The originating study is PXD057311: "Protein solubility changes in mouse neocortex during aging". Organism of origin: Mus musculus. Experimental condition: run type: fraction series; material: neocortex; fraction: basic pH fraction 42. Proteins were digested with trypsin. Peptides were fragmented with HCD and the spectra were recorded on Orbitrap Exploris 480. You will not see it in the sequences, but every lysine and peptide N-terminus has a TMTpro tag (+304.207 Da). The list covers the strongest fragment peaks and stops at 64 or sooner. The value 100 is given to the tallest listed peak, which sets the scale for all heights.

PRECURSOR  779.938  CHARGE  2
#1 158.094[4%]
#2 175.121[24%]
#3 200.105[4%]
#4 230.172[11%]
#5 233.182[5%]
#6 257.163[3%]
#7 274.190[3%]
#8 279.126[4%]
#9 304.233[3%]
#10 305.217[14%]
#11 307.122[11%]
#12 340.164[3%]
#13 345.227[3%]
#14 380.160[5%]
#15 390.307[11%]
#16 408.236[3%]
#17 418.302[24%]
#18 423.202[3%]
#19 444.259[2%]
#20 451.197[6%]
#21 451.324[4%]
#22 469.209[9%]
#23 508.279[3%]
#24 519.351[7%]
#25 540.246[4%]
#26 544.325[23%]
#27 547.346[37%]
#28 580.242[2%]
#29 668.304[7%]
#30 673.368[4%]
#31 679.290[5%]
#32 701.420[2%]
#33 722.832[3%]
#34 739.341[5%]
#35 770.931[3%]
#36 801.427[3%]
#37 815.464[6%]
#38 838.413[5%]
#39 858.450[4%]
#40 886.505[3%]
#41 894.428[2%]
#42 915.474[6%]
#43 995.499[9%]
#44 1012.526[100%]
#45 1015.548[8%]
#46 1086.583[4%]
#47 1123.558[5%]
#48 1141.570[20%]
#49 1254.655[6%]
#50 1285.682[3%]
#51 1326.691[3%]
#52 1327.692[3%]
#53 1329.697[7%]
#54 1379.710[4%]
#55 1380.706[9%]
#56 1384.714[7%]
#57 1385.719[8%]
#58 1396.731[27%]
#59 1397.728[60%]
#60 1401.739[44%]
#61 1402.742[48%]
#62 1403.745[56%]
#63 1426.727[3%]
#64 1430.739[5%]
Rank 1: LEPGGGAEAQAVR
Confidence: almost certain, 99%
Lower-ranked matches: n/a
Modified residues: only the fixed ones
Molecular formula: C60[13C]7H112N18[15N]2O22
Calculated mass: 1557.8436 Da
Intensity explained: 48%
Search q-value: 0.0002
Taxon: Mus musculus
Precursor neutral mass: 1557.861 Da
Residues whose order the peaks leave open: none
Identified fragments:
y1-NH3 158.09
y1 175.12
int AQ 200.11
y2-NH3 257.16
y2 274.19
whole tag 305.22
int PGGGA 340.16
y3 345.23
a1 390.31
b1 418.30
int PGGGAE 469.21
a2 519.35
y5 544.33
b2 547.35
y6 673.37
b4 701.42
parent-H2O^2 770.93
y8 801.43
b6 815.46
y9 858.45
b7 886.51
y10 915.47
y11-NH3 995.50
y11 1012.53
b8 1015.55
b9 1086.58
y12-H2O 1123.56
y12 1141.57
b11 1285.68